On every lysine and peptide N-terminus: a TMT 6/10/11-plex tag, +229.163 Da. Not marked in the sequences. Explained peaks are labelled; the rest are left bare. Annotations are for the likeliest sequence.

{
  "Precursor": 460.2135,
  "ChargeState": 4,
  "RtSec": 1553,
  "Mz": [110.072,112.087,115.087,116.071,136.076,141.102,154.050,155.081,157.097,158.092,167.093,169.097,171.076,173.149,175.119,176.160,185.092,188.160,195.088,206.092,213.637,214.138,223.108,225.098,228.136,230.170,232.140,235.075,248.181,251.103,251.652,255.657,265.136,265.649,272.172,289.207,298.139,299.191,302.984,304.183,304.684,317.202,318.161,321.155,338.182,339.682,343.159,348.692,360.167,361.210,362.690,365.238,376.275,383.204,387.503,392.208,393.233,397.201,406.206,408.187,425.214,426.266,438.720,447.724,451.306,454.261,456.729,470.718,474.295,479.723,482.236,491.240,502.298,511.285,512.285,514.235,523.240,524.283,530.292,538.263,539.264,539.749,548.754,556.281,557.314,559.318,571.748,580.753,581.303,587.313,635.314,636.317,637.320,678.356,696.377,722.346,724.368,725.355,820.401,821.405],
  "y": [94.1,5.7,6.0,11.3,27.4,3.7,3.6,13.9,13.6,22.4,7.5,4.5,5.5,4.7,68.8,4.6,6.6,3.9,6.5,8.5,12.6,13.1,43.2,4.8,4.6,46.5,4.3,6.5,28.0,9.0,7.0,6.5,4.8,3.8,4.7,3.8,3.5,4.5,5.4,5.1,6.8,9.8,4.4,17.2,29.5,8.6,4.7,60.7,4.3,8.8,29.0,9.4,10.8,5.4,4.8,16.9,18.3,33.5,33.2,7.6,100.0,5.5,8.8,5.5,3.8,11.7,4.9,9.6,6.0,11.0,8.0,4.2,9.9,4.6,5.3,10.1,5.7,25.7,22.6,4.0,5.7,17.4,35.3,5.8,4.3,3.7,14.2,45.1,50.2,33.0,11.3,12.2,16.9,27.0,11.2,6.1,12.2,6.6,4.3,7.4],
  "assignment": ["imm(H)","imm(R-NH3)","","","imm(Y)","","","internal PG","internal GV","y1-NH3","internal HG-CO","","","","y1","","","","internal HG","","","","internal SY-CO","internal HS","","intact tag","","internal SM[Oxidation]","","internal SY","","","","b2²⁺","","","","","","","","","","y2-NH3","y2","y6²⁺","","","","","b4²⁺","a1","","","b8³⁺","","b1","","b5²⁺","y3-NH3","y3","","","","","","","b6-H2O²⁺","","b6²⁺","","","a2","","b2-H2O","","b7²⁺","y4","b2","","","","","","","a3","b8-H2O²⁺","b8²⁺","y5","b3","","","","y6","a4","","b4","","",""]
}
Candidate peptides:
1. YHGHSM[Oxidation]SDPGVSYR	very strong, 99%
Error: -9.1 ppm
Explained intensity: 63%
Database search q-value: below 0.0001
Measured neutral mass: 1836.825 Da
Order not fixed by the main ion series: none

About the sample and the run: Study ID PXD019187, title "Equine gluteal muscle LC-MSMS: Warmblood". This sample is of Equus caballus origin. Conditions of this sample: strain: Warmblood; material: gluteus medius muscle; mixed groups: myofibrillar myopathy and control horses in one TMT10 set; extract: RIPA buffer protein extract, tryptic peptides. The enzyme used for digestion was trypsin. Mass spectrometer used: Q Exactive HF.